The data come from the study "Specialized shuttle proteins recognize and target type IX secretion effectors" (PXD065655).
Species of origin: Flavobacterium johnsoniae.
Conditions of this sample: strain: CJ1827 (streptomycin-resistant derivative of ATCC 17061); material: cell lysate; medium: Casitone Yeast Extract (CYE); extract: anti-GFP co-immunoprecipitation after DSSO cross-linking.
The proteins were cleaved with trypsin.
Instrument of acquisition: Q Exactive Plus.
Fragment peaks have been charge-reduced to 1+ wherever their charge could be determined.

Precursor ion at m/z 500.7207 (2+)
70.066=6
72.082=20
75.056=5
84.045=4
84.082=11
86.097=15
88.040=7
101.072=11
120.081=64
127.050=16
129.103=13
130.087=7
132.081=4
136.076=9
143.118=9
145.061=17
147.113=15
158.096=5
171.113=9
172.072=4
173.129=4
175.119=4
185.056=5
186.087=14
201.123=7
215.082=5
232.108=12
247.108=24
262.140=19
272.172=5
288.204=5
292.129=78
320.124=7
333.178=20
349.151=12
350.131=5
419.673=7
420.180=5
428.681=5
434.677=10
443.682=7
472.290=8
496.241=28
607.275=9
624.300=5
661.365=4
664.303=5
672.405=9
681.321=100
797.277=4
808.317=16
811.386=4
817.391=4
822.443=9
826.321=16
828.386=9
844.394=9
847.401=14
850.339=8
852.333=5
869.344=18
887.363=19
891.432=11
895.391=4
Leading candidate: D(+57.02)FGQYADK, probability 55% or (+57.02)-DFGQYADK, probability 30%
Localization is not certain.
Observed mass: 999.427 Da
Peaks accounted for (top candidate):
m/z 681.321: y6
m/z 292.129: a2
m/z 120.081: imm. F
m/z 496.241: y4
m/z 333.178: y3
m/z 262.140: y2
m/z 145.061: a1
m/z 147.113: y1
m/z 186.087: int GQ
m/z 129.103: y1-H2O
m/z 349.151: a3
m/z 84.082: imm. K-NH3
m/z 101.072: imm. Q
m/z 828.386: y7
m/z 136.076: imm. Y
m/z 607.275: y5-NH3
m/z 130.087: y1-NH3
m/z 88.040: imm. D
m/z 320.124: b2
m/z 624.300: y5
m/z 84.045: imm. Q-NH3